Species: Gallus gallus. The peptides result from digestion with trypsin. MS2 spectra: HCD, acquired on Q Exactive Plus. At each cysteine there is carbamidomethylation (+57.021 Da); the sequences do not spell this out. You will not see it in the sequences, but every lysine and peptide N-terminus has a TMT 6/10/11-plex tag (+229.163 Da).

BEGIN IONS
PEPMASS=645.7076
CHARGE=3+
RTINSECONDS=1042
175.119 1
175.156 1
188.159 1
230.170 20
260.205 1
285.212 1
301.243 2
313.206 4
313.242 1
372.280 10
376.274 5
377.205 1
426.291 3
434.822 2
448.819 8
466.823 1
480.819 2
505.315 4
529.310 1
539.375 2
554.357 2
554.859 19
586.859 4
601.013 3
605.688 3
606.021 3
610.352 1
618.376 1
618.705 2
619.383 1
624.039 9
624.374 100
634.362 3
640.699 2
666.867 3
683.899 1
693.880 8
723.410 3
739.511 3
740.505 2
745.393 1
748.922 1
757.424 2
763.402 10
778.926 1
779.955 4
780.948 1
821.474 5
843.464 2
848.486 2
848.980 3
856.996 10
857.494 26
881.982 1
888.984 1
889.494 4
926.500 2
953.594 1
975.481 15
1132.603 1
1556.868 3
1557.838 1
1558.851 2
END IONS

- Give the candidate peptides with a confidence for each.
  * M(+15.99)ILKPDEEEK: 99%

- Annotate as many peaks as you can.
  precursor-CH4SO^3+ = 624.37; whole tag = 230.17; y6 = 975.48; y4 = 763.40; y1 = 376.27; y2 = 505.32; y9^2+ = 779.96; b6^2+ = 586.86; b2-CH4SO = 426.29; y3 = 634.36; y8^2+ = 723.41; y7^2+ = 666.87; b3-CH4SO = 539.38; b4^2+ = 480.82; y4-H2O = 745.39; b1 = 377.21